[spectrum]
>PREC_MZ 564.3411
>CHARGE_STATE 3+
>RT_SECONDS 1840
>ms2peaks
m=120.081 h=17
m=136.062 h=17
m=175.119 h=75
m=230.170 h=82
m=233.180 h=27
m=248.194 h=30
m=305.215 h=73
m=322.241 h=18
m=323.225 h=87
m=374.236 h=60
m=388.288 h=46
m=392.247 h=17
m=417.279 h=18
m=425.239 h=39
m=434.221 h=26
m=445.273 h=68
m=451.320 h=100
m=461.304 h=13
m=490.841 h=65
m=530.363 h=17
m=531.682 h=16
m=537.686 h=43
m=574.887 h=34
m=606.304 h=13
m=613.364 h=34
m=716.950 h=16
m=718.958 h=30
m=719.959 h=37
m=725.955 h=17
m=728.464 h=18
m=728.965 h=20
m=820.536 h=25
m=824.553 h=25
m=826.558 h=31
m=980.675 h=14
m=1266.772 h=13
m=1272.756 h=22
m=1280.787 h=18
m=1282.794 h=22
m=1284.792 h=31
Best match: (tmtpro)-S(ph)APAPK(tmtpro)K(tmtpro) [95%]
Chemical formula: C55[13C]21H131N12[15N]6O21P | Calculated monoisotopic mass: 1690.0000 Da | Error: +0.8 ppm | Intensity explained: 29% | Backbone bonds with an ion: 3 of 6 | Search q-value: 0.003 | Neutral mass: 1690.001 Da | Residues whose order the peaks leave open: S1-A2, P3-A4, P5-K6
Ions assigned:
ion	m/z
cleaved tag	305.22
b(2)-H3PO4	445.27
y(1)	451.32
y(3)^2	490.84
prec-H3PO4^3	531.68
y(5)^2	574.89
b(4)-H3PO4	613.36
y(3)	980.68

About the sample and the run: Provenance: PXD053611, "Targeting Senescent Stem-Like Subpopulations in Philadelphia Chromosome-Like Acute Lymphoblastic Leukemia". Origin (species): Mus musculus. Sample details: run type: fraction series; material: leukemia cells from xenograft; health: CRLF2-rearranged Ph-like B-cell acute lymphoblastic leukemia; treatment: ruxolitinib in vivo; extract: TiO2 phosphopeptide enrichment; mixed channels: ruxolitinib 0, 3, 7, 28, 56 days in two xenograft models; fraction: 8. Enzymatic digestion was performed using trypsin. Instrument: Q Exactive HF (fragmentation by HCD).